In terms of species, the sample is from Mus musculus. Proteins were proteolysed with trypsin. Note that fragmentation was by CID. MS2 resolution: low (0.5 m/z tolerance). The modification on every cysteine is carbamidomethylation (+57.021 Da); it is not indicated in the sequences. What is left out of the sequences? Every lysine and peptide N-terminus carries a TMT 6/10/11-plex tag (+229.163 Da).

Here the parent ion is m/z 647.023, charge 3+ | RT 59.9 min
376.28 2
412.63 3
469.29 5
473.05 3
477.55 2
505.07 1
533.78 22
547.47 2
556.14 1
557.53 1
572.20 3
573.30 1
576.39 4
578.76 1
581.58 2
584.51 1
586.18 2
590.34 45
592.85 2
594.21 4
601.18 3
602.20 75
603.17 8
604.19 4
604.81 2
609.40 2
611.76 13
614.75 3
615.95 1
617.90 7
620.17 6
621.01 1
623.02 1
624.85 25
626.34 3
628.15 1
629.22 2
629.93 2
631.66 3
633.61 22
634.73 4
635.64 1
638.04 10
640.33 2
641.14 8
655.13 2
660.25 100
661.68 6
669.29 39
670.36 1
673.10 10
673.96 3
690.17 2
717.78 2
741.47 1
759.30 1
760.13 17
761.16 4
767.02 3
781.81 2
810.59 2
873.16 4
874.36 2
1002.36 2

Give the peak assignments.
y3 +PEK at 602.20; y4 +A at 673.10; y5 +S at 760.13; y6 +L at 873.16; b5 at 767.02; b6²⁺ +G at 412.63; b7²⁺ +L at 469.29; b8²⁺ +E at 533.78; b9²⁺ +L at 590.34; b10²⁺ +S at 633.61; b11²⁺ +A at 669.29; b10-H2O²⁺ at 624.85; b11-H2O²⁺ at 660.25; y3 13C at 603.17; y4 13C at 673.96; y5 13C at 761.16; y6 13C at 874.36

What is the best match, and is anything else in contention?
ESPSHGLELSAPEK
Match probability: 99%
Alternative assignments: -

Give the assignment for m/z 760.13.
The annotation at m/z 760.13 is y5, which stands for the last 5 residues (SAPEK), charge 1+.